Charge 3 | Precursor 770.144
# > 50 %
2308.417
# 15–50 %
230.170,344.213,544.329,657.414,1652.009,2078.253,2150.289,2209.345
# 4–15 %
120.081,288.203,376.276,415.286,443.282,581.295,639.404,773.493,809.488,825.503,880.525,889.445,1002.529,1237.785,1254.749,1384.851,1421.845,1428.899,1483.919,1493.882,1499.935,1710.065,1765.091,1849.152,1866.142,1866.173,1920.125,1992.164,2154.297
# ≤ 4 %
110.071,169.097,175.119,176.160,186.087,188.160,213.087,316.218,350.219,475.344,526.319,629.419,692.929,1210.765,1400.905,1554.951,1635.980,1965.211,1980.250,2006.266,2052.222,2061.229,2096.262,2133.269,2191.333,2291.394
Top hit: [+229.1629]-NVTLPAVFK[+229.1629]APIRPDIV
Confidence: almost certain, 99%
PTMs: a TMT 6/10/11-plex tag on the N-terminus and a TMT 6/10/11-plex tag on K9 | Molecular formula: C103[13C]8H184N24[15N]2O26 | Backbone bonds with an ion: 14 of 16 | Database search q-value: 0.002 | Protein: Large ribosomal subunit protein uL4 (RPL4, P36578) | Position in protein: 21-37 | Protein's organism: Homo sapiens | Residues the ladder does not order: P11-I12, P14-D15
What each peak is: imm. F (120.08), int. PA (169.10), int. PD (213.09), intact tag (230.17), a(1) (316.22), b(1) (344.21), a(2) (415.29), b(2) (443.28), b(3)-H2O (526.32), b(3) (544.33), a(4) (629.42), b(4)-H2O (639.40), b(4) (657.41), y(10)++ (692.93), y(7) (809.49), b(6) (825.50), y(8) (880.53), y(9) (1237.79), y(10) (1384.85), a(9) (1400.91), b(9) (1428.90), y(11) (1483.92), b(10) (1499.94), y(12) (1554.95), y(13) (1652.01), b(12) (1710.07), y(14) (1765.09), b(13)-NH3 (1849.15), y(15) (1866.14), b(13) (1866.17), y(16) (1965.21), b(15)-NH3 (2061.23), b(15) (2078.25), b(16) (2191.33), parent (2308.42)

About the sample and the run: The sample under study is from Homo sapiens. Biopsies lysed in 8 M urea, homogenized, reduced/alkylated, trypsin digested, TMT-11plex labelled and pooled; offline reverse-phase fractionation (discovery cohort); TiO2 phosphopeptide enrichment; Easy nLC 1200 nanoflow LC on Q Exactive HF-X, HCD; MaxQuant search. Conditions of this sample: material: esophageal biopsy; multiplexed: Barrett's esophagus, paired adjacent normal and non-Barrett's control biopsies. Digestion: trypsin. Mass spectrometer: Q Exactive HF-X. Charge deconvolution was applied to those fragments whose charge was readable.